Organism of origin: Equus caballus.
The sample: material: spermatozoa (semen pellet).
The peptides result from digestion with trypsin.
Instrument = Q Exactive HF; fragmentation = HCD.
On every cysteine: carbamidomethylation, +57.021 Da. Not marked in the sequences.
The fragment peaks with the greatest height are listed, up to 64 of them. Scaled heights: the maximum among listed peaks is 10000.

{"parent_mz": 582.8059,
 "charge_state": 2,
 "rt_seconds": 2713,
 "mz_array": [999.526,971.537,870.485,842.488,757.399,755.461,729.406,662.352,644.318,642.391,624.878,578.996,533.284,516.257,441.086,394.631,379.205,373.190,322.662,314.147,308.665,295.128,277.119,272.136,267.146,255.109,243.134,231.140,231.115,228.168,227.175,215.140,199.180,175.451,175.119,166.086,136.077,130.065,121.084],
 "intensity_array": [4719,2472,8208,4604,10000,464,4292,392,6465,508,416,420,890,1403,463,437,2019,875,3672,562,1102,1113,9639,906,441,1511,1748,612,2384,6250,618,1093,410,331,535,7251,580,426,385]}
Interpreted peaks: y1+ 166.09 | y2+ 295.13 | b2+ 272.14 | b4+ 516.26 | b5+ 644.32 | b5++ 322.66 | b6+ 757.40 | b6++ 379.21 | b7+ 870.49 | b8+ 999.53 | y2-H2O+ 277.12 | b2-NH3+ 255.11 | b5-NH3++ 314.15 | a6+ 729.41 | a7+ 842.49 | a8+ 971.54 | int LL-CO 199.18 | int LE-CO 215.14 | int LL 227.18 | int LE 243.13 | int PFQ 373.19
Peptide call: DRPFQLLEF - near certain
Mods: none | Formula: C55H81N13O15 | Theoretical neutral mass: 1163.5975 Da | Mass error: -0.2 ppm | Neutral mass: 1163.597 Da | Specificity: one end was not made by the enzyme | Order not fixed by the main ion series: D1-R2, P3-F4